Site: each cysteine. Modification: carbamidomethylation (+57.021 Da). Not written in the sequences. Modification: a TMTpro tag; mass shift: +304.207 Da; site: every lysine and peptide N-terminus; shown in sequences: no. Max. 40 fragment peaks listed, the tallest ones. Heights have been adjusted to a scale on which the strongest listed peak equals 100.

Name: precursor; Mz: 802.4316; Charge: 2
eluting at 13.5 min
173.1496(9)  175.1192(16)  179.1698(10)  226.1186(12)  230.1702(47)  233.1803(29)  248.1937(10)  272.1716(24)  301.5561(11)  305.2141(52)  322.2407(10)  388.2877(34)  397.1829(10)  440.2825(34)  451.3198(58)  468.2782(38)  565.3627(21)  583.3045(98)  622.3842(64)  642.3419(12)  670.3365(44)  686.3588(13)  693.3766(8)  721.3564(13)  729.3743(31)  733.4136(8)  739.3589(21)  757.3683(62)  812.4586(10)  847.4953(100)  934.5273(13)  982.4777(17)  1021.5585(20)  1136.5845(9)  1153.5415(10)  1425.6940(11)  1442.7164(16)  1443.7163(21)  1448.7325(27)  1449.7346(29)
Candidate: YDSSPQGNK
Estimated probability: 99%
Elemental formula: C57[13C]14H112N14[15N]4O23
Precursor error: -0.8 ppm
Bond coverage: 7 of 8
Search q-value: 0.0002
Source protein: von Willebrand factor A domain-containing protein 5A (Vwa5al1, D4A1U8)
Residues: 798-806
Protein's organism: Rattus norvegicus
Neutral mass: 1602.849 Da
Residues the ladder does not order: P5-Q6
Assigned peaks: 226.1186 (PQ internal), 305.2141 (intact tag), 397.1829 (PQGN internal), 440.2825 (a1), 451.3198 (y1), 468.2782 (b1), 565.3627 (y2), 583.3045 (b2), 622.3842 (y3), 642.3419 (a3), 670.3365 (b3), 729.3743 (a4), 733.4136 (y4-NH3), 739.3589 (b4-H2O), 757.3683 (b4), 847.4953 (y5), 934.5273 (y6), 982.4777 (b6), 1021.5585 (y7), 1136.5845 (y8), 1153.5415 (b8)

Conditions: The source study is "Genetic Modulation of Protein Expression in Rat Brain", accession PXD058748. Source species: Rattus norvegicus. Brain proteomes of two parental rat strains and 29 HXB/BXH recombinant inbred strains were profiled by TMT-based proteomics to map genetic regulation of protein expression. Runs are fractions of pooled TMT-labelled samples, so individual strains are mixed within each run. Recorded for this sample: material: whole brain. Digestion of the proteins employed trypsin. The peptide ions were fragmented by HCD; the mass spectrometer was Orbitrap Fusion.